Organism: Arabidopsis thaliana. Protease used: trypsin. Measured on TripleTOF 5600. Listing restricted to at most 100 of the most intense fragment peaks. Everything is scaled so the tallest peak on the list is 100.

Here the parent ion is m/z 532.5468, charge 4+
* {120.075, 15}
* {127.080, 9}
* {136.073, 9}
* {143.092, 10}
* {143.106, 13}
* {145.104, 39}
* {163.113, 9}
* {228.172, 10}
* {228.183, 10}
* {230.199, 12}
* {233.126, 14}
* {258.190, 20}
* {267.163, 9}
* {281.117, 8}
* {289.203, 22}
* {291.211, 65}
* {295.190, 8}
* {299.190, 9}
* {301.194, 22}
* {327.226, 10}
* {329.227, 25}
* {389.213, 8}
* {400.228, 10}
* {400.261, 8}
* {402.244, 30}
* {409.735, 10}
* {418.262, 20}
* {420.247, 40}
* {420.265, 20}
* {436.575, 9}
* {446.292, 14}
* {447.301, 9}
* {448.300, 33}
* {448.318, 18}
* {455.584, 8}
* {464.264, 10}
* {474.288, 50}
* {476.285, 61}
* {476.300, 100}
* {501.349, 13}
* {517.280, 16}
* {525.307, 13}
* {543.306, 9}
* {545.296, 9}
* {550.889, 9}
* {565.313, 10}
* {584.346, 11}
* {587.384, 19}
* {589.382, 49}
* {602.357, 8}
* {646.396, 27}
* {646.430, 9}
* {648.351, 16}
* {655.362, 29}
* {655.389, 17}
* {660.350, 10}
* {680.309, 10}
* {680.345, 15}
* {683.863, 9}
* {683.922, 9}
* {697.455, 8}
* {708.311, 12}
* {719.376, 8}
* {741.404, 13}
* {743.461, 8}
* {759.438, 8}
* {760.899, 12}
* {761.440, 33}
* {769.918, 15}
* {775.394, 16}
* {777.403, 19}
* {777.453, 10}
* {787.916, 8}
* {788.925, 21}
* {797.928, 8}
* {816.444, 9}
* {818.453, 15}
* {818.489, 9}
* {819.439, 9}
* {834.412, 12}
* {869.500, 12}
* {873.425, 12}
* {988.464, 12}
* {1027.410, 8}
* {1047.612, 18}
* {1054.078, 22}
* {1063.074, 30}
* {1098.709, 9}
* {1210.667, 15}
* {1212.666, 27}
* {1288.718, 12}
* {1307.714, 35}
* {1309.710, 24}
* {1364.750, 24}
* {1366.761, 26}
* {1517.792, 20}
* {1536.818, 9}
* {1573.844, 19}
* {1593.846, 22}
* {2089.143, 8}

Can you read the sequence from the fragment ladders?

The precursor m/z of 532.5468 at charge 4+ translates to a neutral mass of 2126.158 Da.

y series, read from the C-terminus, beginning at water plus a proton (19.018):
y1 291.211: +272.193 = K(+144.10)
y2 420.265: +129.054 = E
y(n) 777.403: +357.138 = an unread stretch
y(n) 1212.666: +435.263 = a gap (could be K(+144.10) + Y, in either order)
y(n) 1309.710: +97.044 = P
Delta (MH+ - last y): 817.46 = an unread stretch

b series read N-terminus first; origin at a proton (1.007):
b1 258.190: +257.183 = L/I with the terminal +144.10
b2 329.227: +71.037 = A
b3 476.300: +147.073 = F
b4 589.382: +113.082 = L/I
b5 646.396: +57.014 = G
b6 761.440: +115.044 = D
b7 818.453: +57.013 = G

So far the sequence reads [iTRAQ4plex]-LAFLGDGP[435.263 Da][357.138 Da]EK[iTRAQ4plex], with masses in place of the unread parts. Any L could be I.

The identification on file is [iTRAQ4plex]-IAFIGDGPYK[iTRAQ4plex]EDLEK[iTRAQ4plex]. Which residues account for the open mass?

YK[iTRAQ4plex] weighs 435.260, for the gap of 435.263.
EDL weighs 357.154, for the gap of 357.138.
The whole peptide comes to 2126.162 Da, against 2126.158 measured.

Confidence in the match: 99%
Peaks accounted for: 291.211 -> y1, 420.265 -> y2, 777.403 -> y5, 389.213 -> y5^2, 525.307 -> y6^2, 1212.666 -> y7, 1309.710 -> y8, 655.362 -> y8^2, 1366.761 -> y9, 683.863 -> y9^2, 741.404 -> y10^2, 258.190 -> b1, 329.227 -> b2, 476.300 -> b3, 589.382 -> b4, 646.396 -> b5, 761.440 -> b6, 818.453 -> b7, 797.928 -> b12^2, 402.244 -> y2-H2O, 760.899 -> y11-H2O^2, 788.925 -> b12-H2O^2, 230.199 -> a1, 448.300 -> a3, 565.313 -> int. YK[iTRAQ4plex]E, 136.073 -> immonium Y